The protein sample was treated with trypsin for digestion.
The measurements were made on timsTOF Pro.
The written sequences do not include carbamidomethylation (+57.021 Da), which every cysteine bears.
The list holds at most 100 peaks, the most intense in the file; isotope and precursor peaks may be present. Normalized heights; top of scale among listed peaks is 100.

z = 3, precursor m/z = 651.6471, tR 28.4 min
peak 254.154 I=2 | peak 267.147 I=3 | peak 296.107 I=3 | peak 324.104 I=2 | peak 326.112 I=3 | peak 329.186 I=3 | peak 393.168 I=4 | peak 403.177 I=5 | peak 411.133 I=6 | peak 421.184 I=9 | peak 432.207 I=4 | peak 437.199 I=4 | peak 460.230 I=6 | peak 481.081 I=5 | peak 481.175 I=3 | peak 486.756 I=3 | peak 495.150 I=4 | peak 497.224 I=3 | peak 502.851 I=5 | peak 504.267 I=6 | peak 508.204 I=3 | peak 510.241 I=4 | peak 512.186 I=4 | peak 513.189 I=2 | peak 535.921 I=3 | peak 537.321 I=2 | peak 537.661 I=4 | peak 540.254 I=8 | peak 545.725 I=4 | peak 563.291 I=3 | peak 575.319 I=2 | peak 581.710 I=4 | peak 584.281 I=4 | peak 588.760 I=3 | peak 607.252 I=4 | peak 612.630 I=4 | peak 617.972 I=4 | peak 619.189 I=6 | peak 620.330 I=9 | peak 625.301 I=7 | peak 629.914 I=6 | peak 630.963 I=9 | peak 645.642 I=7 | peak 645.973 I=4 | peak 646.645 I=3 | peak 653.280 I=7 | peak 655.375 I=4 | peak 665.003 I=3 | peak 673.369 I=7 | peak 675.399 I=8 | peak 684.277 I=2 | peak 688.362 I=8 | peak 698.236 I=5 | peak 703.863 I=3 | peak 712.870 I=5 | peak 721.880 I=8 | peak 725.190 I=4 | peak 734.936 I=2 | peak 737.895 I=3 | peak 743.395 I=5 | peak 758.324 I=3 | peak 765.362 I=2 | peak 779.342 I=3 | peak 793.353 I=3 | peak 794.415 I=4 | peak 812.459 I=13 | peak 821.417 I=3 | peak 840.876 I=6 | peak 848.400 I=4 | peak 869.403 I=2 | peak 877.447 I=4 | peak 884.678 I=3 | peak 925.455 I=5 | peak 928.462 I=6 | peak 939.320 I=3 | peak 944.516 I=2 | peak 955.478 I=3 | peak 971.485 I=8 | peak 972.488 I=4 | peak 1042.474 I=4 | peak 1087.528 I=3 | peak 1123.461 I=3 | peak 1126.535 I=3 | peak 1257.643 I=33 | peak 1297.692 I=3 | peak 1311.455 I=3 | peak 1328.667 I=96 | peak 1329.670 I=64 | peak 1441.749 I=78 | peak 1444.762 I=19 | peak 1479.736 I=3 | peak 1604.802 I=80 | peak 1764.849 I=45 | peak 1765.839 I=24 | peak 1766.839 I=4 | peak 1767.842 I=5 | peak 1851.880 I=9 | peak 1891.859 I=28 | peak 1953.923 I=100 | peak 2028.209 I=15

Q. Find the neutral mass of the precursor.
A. 1951.919 Da; that is (m/z − 1.00728) times 3.

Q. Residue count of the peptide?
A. Peptide length = 18 residues.

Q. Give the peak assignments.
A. 675.399 -> y7+, 812.459 -> y8+ +H, 486.756 -> y9++ +C, 1087.528 -> y10+ +D, 1257.643 -> y12+ +GL, 1328.667 -> y13+ +A, 1441.749 -> y14+ +L, 1604.802 -> y15+ +Y, 1764.849 -> y16+ +C, 1851.880 -> y17+ +S, 512.186 -> b4+, 955.478 -> y9-NH3+, 712.870 -> y14-NH3++, 607.252 -> b5-H2O+, 848.400 -> b8-H2O+, 1123.461 -> b10-H2O+, 645.642 -> p-H2O+++, 296.107 -> internal-CY-CO, 324.104 -> internal-CY, 411.133 -> internal-SCY, 513.189 -> b4+ 13C, 645.973 -> p-H2O+++ 13C, 1329.670 -> y13+ 13C, 1765.839 -> y16+ 13C, 1766.839 -> y16+ 13C2, 1767.842 -> y16+ 13C3

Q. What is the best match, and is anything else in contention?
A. TSCYLAGLDCHTLGISGK
ID confidence: near certain

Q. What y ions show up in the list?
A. y7, y8, y9, y10, y12, y13, y14, y15, y16 and y17.

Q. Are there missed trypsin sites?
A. None present.

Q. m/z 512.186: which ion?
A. m/z 512.186 = b4+; the first 4 residues (TSCY), charge 1+.

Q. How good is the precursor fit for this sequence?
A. The m/z should be 651.6450 in theory, so the error is +3.2 ppm.